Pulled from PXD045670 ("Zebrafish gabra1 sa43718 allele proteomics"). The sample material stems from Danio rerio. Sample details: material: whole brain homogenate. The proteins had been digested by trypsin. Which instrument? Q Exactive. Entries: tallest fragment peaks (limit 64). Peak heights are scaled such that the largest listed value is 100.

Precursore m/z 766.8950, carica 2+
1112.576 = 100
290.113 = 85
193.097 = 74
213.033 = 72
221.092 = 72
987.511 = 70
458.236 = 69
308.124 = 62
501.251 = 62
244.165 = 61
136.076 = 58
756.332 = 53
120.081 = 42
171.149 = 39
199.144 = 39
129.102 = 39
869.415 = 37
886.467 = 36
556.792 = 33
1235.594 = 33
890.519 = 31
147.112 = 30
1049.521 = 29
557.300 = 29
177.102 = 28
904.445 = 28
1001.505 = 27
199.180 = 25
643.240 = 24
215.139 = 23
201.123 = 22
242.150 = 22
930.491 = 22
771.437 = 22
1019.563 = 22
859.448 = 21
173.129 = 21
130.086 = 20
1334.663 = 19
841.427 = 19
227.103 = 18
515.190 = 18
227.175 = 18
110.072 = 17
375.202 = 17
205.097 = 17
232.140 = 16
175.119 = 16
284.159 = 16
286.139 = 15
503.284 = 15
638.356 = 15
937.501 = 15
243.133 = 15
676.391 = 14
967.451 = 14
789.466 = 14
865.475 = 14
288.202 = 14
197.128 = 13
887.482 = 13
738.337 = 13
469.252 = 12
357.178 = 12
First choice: VVVGEYDTLVPEGR [strong, 90%]
Mass error: -8.3 ppm; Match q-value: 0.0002; Source protein: Coagulation factor X isoform X1 (f10, A0AC58JTH6); Residues: 296-309; Taxon: Danio rerio; Precursor neutral mass: 1531.775 Da; Order taken from the database: G4-E5, T8-L9, P11-E12
What each peak is: 136.08 (Y immonium) | 171.15 (a_2) | 175.12 (y_1) | 199.14 (b_2) | 232.14 (y_2) | 286.14 (internal VGE) | 458.24 (y_4) | 557.30 (y_5) | 771.44 (y_7) | 886.47 (y_8) | 1049.52 (y_9) | 1235.59 (y_11) | 1334.66 (y_12)